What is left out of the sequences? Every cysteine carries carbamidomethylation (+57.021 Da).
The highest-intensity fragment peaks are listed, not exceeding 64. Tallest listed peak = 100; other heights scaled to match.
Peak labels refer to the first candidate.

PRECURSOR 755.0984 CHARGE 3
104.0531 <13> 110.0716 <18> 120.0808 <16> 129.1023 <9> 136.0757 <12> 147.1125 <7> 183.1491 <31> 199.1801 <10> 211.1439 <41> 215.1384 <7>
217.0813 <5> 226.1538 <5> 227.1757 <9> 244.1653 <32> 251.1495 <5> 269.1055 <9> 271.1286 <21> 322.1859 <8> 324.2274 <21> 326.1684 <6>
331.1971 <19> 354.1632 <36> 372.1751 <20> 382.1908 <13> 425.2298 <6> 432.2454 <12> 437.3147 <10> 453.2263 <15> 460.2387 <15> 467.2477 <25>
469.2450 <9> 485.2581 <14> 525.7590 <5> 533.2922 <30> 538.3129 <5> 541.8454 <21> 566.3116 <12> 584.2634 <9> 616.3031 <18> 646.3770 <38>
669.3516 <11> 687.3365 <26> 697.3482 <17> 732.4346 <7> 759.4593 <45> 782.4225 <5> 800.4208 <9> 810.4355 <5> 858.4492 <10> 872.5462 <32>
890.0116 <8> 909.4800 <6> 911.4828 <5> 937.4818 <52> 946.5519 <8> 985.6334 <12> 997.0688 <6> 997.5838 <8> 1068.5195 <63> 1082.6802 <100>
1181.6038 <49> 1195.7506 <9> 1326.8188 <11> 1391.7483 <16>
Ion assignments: {"147.1125": "y1 +K", "244.1653": "y2 +P", "331.1971": "y3 +S", "432.2454": "y4 +T", "533.2922": "y5 +T", "646.3770": "y6 +L", "759.4593": "y7 +L", "872.5462": "y8 +I", "985.6334": "y9 +L", "1082.6802": "y10 +P", "541.8454": "y10 2+", "1195.7506": "y11 +I", "1326.8188": "y12 +M", "732.4346": "y13 2+ +H", "890.0116": "y16 2+ +MAL", "946.5519": "y17 2+ +L", "997.0688": "y18 2+ +T", "271.1286": "b2 +[+27.9949]-EL", "372.1751": "b3 +T", "485.2581": "b4 +L", "616.3031": "b5 +M", "687.3365": "b6 +A", "800.4208": "b7 +L", "937.4818": "b8 +H", "469.2450": "b8 2+", "1068.5195": "b9 +M", "1181.6038": "b10 +I", "1391.7483": "b12 +PL", "129.1023": "y1-H2O", "226.1538": "y2-H2O", "354.1632": "b3-H2O", "467.2477": "b4-H2O", "460.2387": "b8-H2O 2+", "525.7590": "b9-H2O 2+", "909.4800": "a8", "183.1491": "int. IP-CO", "199.1801": "int. LI-CO", "211.1439": "int. IP", "215.1384": "int. LT", "227.1757": "int. LI", "251.1495": "int. LH", "269.1055": "int. HM", "322.1859": "int. ALH", "324.2274": "int. IPL", "382.1908": "int. LHM", "437.3147": "int. IPLI", "453.2263": "int. MALH", "104.0531": "Imm-M", "110.0716": "Imm-H"}
Proposed peptide: [+27.9949]-ELTLMALHMIPLILLTTSPK - 90%
Modifications: formylation on the N-terminus; Molecular formula: C104H179N23O28S2; Matched intensity: 88%; Backbone bonds with an ion: 18 of 19; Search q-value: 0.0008; Order not shown by the fragments: E1-L2

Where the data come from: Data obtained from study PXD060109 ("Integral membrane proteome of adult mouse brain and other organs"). Taxonomy: Mus musculus. The digesting enzyme was trypsin.